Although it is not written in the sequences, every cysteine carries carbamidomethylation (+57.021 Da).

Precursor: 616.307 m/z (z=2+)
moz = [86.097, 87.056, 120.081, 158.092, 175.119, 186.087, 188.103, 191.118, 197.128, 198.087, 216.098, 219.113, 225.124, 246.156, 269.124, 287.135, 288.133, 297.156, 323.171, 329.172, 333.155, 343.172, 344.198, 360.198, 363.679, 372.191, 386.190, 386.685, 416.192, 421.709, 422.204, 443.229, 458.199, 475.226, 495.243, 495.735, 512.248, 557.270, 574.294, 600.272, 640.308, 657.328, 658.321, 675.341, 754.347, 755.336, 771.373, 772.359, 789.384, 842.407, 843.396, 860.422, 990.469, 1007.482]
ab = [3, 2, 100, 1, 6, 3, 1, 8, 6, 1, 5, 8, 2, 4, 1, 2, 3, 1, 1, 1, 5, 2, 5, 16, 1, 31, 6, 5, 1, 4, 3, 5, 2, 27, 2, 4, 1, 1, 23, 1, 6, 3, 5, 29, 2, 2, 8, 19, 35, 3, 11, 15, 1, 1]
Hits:
* (-17.03)-QIFANTVDNAR, probability 99%
Modified residues: cyclisation to pyroglutamate on the N-terminus
Elemental formula: C53H82N16O18
Intensity explained: 97%
Bonds covered: 9 of 10
Organism: Homo sapiens
Observed mass: 1230.599 Da
Order taken from the database: Q1-I2
Fragment assignments: 86.097 (immonium L/I), 87.056 (immonium N), 120.081 (immonium F), 158.092 (y1-NH3), 175.119 (y1), 186.087 (internal-AN), 188.103 (internal-NT-CO), 191.118 (internal-FA-CO), 197.128 (a2), 198.087 (internal-NT-H2O), 216.098 (internal-NT), 219.113 (internal-FA), 225.124 (b2), 246.156 (y2), 269.124 (internal-ANT-H2O), 287.135 (internal-ANT), 329.172 (y6-H2O++), 333.155 (internal-FAN), 343.172 (y3-NH3), 344.198 (a3), 360.198 (y3), 372.191 (b3), 386.190 (y7-H2O++), 386.685 (y7-NH3++), 421.709 (y8-H2O++), 422.204 (y8-NH3++), 443.229 (b4), 458.199 (y4-NH3), 475.226 (y4), 495.243 (y9-H2O++), 495.735 (y9-NH3++), 557.270 (b5), 574.294 (y5), 640.308 (b6-H2O), 657.328 (y6-H2O), 658.321 (b6), 675.341 (y6), 771.373 (y7-H2O), 772.359 (y7-NH3), 789.384 (y7), 842.407 (y8-H2O), 843.396 (y8-NH3), 860.422 (y8), 990.469 (y9-NH3), 1007.482 (y9)

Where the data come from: Biological source: Homo sapiens. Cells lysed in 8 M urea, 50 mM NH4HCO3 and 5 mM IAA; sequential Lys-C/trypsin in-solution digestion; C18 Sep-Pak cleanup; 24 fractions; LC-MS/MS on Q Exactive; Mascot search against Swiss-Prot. Sample conditions: run type: fraction series; strain: Hep3B; material: cells; health: hepatocellular carcinoma; method: Q Exactive, data-dependent LC-MS/MS; fraction: fraction 4. Fragmentation mode: HCD.